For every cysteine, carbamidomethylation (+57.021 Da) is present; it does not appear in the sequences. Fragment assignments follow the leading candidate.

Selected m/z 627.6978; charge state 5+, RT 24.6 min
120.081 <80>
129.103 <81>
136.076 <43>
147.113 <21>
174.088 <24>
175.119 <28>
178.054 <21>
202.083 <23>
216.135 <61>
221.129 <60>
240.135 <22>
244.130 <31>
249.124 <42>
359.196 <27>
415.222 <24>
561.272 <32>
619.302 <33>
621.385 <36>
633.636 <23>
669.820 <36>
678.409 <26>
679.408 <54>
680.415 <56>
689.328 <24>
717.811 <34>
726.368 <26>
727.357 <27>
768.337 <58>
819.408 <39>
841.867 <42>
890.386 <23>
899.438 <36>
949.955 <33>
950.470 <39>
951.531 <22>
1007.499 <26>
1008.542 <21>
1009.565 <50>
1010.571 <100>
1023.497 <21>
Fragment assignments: 147.113 y1, 669.820 y11²⁺, 726.368 y12²⁺, 819.408 y14²⁺, 899.438 y15²⁺, 949.955 y16²⁺, 633.636 y16³⁺, 1023.497 y17²⁺, 359.196 b3, 561.272 b4, 689.328 b5, 129.103 y1-H2O, 249.124 y4-NH3²⁺, 240.135 b2-H2O, 120.081 Imm-F
Suggested sequence: KETW[+15.9949]QQGNTFTCSVLHEGLHNHHTEK
Est. probability: 40%
Other candidates: none of these (prob. 60%)
Observed mass: 3133.453 Da

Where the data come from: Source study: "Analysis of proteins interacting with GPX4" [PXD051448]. Sample origin: Homo sapiens. The study identifies proteins that interact with GPX4. A375 and 293T cells were infected with lentivirus encoding Flag-GPX4 or empty vector, and Flag-tagged complexes were enriched with anti-Flag magnetic beads and analysed by LC-MS/MS, with the empty vector as pull-down control in each cell line. Recorded for this sample: strain: HEK293T; material: cell lysate; genotype: overexpression of Flag-GPX4; extract: anti-Flag immunoprecipitation. Proteolytic enzyme: trypsin. Mass spectrometer LTQ Orbitrap, fragmentation HCD.